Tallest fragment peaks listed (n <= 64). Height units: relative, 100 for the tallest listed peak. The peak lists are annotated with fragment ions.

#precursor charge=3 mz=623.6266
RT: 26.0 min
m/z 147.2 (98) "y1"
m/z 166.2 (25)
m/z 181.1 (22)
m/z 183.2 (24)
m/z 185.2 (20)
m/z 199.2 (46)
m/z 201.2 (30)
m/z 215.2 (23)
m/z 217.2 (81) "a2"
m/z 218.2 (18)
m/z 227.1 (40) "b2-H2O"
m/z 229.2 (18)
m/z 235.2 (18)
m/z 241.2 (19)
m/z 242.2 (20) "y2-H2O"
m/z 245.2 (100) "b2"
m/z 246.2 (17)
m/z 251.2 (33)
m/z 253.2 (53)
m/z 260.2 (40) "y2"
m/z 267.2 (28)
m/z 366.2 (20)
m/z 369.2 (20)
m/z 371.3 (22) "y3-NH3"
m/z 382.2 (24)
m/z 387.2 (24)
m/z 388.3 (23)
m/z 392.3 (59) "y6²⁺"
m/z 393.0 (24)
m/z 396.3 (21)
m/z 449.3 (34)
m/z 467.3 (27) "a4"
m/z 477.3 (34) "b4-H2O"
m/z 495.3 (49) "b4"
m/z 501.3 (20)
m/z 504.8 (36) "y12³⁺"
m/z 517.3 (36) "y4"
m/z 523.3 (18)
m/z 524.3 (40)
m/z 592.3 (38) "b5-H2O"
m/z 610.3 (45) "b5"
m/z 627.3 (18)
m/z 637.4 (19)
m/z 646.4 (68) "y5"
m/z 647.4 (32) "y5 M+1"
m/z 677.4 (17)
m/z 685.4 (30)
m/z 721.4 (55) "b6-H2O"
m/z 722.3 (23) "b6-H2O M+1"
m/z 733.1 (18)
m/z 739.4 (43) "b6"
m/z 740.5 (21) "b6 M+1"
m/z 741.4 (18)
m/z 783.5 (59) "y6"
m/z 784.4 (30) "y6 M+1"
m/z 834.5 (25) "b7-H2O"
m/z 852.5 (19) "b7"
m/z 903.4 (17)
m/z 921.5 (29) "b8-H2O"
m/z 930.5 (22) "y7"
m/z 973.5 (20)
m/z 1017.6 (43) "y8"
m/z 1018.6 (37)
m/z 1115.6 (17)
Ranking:
1) EDLHDEISFHEEQIK	99%
Formula: C81H121N21O30
Calculated monoisotopic mass: 1867.8588 Da
Mass error: -0.5 ppm
Bond coverage: 12 of 14
Protein: Regulatory protein zeste (LOC409090, A0A7M7IMA3)
Taxon: Apis mellifera

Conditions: The sample analysed here came from Apis mellifera. Sample details: material: hemocytes; extract: cell-surface tryptic shaving peptides. Proteolytic enzyme: trypsin. Instrument used: Orbitrap Exploris 240. Fragmentation used: HCD. MS2 resolution: low (0.5 m/z tolerance).